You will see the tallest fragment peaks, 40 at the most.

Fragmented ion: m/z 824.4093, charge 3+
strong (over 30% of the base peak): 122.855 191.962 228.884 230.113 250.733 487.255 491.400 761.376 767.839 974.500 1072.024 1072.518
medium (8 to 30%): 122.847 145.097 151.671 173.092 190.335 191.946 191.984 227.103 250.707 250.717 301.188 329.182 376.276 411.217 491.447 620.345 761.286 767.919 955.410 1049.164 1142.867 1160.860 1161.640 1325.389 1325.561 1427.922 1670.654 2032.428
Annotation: 145.097 a2 | 173.092 b2 | 230.113 b3 | 301.188 a4 | 329.182 b4 | 376.276 y1 | 620.345 y3 | 974.500 y6 | 1072.024 y16²⁺ | 1072.518 y16²⁺ M+1
Sequence: TAGVPEDVRQDDLTPEQEDK(tmt)
ID confidence: 90%
Modifications: a TMT 6/10/11-plex tag on K20
Calculated mass: 2470.2026 Da
Precursor error: +1.4 ppm
Matched intensity: 34%
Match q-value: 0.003
Protein match: Small ribosomal subunit protein uS13 (rpsM, J7MG22)
Protein's organism: Lacticaseibacillus rhamnosus
Observed mass: 2470.206 Da
Order taken from the database: T1-A2, P5-T14, P15-Q17, E18-D19

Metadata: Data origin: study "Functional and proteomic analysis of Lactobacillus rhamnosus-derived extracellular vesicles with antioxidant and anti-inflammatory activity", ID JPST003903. Source organism: Lacticaseibacillus rhamnosus. Vesicles lysed in 8 M urea, reduced with DTT, alkylated with iodoacetamide, trypsin digested, C18 desalted, TMT 6-plex labelled and pooled; nano-LC on PepMap C18 50 cm, 180 min gradient, Orbitrap Exploris 480. Experimental condition: strain: BS-Pro-8 (KCTC 15876BP); material: bacterial vesicles (extracellular vesicles and cell-derived vesicles, pooled); method: TMT 6-plex, nano-LC C18, Orbitrap Exploris 480; tmt channels: extracellular vesicles and cell-derived vesicles. The digesting enzyme was trypsin. Precursors were fragmented using HCD.